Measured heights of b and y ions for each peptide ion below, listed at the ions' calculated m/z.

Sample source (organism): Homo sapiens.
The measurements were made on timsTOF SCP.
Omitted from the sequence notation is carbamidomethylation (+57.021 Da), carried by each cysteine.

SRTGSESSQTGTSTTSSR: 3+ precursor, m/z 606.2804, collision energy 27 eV
262.1510 35 y2
353.1617 70 b7^2
450.2307 79 y4
511.2309 100 b10^2
551.2784 74 y5
600.2786 73 y12^2
618.2842 41 b6
638.3104 50 y6
705.3162 6 b7
739.3581 54 y7
778.3452 37 b16^2
792.3482 63 b8
796.3795 65 y8
897.4272 46 y9
920.4068 40 b9
1078.4760 6 b11

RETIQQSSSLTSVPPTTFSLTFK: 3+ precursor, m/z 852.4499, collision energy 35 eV
509.2516 100 b9^2
565.7936 62 b10^2
569.8108 40 y10^2
628.3413 74 b5
659.8335 60 b12^2
756.3999 62 b6
757.8941 85 b14^2
930.4639 30 b8
1017.4960 44 b9
1138.6143 78 y10

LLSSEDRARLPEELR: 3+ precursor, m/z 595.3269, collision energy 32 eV
227.1754 58 b2
288.2030 99 y2
322.1741 75 y5^2
417.2456 48 y3
546.2882 42 y4
570.3358 75 y9^2
619.8462 64 b11^2
627.8493 100 y10^2
643.3409 80 y5
684.3675 91 b12^2
735.8866 69 y12^2
748.8888 76 b13^2
756.4250 47 y6
779.4026 7 y13^2
805.4308 55 b14^2
835.9446 47 y14^2

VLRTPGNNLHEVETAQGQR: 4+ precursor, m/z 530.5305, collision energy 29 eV
303.1775 31 y2
360.1990 43 y3
369.2609 18 b3
426.7379 50 b8^2
470.3085 32 b4
483.2800 3 b9^2
488.2576 73 y4
509.2516 46 y9^2
551.8094 40 b10^2
559.2947 33 y5
577.7811 20 y10^2
616.3307 100 b11^2
624.3828 13 b6
660.3423 16 y6
665.8649 56 b12^2
691.3445 19 y12^2
730.3862 34 b13^2
738.4257 26 b7
780.9101 30 b14^2
789.3849 17 y7
816.4286 27 b15^2
852.4686 19 b8
888.4534 7 y8
965.5527 26 b9

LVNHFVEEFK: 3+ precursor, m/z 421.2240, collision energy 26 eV
294.1812 100 y2
420.2242 31 b7^2
423.2238 54 y3
464.2616 45 b4
468.2347 70 y7^2
525.2562 96 y8^2
552.2664 53 y4
574.7904 77 y9^2
611.3300 14 b5
651.3348 72 y5
710.3984 39 b6
798.4033 57 y6
839.4410 27 b7
935.4622 25 y7

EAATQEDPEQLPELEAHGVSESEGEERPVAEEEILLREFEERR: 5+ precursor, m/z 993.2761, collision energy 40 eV
373.1718 23 b4
501.2303 67 b5
630.2729 60 b6
745.2999 100 b7
842.3527 6 b8

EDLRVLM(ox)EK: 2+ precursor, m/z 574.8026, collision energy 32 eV
276.1554 81 y2
423.1908 71 y3
514.2620 76 b4
536.2748 58 y4
613.3304 66 b5
635.3433 20 y5
726.4145 56 b6
791.4444 66 y6
873.4499 100 b7
904.5284 35 y7
1002.4924 44 b8

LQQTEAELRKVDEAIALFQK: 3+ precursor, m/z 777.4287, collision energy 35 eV
370.2085 32 b3
422.2398 21 y3
460.2660 24 y8^2
471.2562 66 b4
535.3239 30 y4
599.3329 59 b10^2
600.2988 48 b5
606.3610 18 y5
648.8671 46 b11^2
671.3359 38 b6
706.3806 100 b12^2
719.4451 39 y6
770.9019 56 b13^2
790.4822 42 y7
800.3785 35 b7
806.4205 41 b14^2
865.9936 53 y15^2
919.5247 48 y8
981.0388 20 y17^2
1028.5573 48 b18^2
1034.5516 28 y9
1045.0680 26 y18^2

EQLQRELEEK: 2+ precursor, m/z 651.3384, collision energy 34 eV
276.1554 52 y2
371.1925 39 b3
405.1980 90 y3
518.2820 60 y4
655.3522 93 b5
784.3948 34 b6
803.4258 57 y6
897.4789 67 b7
931.4843 64 y7
1026.5215 100 b8
1044.5684 27 y8
1155.5641 67 b9

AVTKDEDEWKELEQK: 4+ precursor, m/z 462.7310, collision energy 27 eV
258.1448 64 b5^2
259.1526 40 y4^2
275.1714 63 y2
400.2554 33 b4
404.2140 100 y3
444.7009 45 b8^2
480.7611 55 y7^2
517.2980 71 y4
545.2824 36 y8^2
602.7958 87 y9^2
646.3406 85 y5
667.3171 47 y10^2
724.8306 69 y11^2
759.3519 62 b7
774.4356 30 y6
788.8781 85 y12^2
839.4020 53 y13^2
960.5149 36 y7